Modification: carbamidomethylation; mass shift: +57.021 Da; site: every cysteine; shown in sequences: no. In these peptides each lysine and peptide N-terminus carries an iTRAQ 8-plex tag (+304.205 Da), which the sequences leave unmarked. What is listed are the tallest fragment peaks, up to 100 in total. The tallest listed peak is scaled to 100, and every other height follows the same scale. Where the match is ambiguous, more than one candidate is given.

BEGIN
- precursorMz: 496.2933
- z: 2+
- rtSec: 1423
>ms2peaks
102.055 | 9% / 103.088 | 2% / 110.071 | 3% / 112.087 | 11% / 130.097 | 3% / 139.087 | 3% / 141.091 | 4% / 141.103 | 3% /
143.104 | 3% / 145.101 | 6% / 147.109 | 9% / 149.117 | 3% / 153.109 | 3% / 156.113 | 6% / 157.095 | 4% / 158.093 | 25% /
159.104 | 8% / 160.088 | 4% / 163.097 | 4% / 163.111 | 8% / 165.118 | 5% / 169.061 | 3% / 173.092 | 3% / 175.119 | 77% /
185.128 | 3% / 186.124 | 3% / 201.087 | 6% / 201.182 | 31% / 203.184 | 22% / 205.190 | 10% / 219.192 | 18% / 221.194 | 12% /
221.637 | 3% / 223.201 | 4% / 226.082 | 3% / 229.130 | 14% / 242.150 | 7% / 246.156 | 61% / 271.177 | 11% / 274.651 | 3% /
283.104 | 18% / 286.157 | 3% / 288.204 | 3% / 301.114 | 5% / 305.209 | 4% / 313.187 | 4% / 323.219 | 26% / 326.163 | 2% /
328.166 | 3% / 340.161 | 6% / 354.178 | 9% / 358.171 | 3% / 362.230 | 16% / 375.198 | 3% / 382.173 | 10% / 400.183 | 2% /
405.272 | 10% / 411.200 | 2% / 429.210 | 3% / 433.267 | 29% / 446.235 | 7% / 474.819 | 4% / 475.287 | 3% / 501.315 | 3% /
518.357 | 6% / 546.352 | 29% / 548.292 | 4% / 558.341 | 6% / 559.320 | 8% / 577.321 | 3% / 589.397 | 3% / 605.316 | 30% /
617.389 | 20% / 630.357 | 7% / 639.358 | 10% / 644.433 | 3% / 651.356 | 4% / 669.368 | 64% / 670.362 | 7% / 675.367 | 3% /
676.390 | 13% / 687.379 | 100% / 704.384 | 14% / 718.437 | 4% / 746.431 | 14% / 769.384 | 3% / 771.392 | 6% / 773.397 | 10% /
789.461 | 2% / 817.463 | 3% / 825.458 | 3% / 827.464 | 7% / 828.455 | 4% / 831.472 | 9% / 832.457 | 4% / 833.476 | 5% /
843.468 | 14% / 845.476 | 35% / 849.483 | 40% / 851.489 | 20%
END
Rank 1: GALAEAR [near certain]
Elemental formula: C35[13C]7H74N13[15N]O13 | Calculated monoisotopic mass: 990.5765 Da | Mass error: -4.5 ppm | Neutral mass: 990.572 Da | Residues the ladder does not order: none
Fragment ions: imm. E (102.055), imm. R-NH3 (112.087), y1-NH3 (158.093), y1 (175.119), y2-NH3 (229.130), y2 (246.156), cleaved tag (305.209), y3-NH3 (358.171), b1 (362.230), y3 (375.198), a2 (405.272), y4-NH3 (429.210), b2 (433.267), y4 (446.235), a3 (518.357), b3 (546.352), y5 (559.320), a4 (589.397), b4 (617.389), y6 (630.357), a5 (718.437), b5 (746.431), b6 (817.463)

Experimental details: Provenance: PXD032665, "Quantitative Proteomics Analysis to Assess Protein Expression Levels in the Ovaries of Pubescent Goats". Origin (species): Capra hircus. The study compares ovarian protein abundance between prepubertal and pubertal goats of an indigenous breed to find proteins linked to puberty onset. Left ovaries from three prepubertal and three pubertal goats were labelled with iTRAQ, pooled and analysed together by LC-MS/MS. Recorded for this sample: strain: Anhui white goat; material: ovary; itraq mix: prepubertal and pubertal ovaries. The enzyme used for digestion was trypsin. What were the spectra measured on? Q Exactive HF.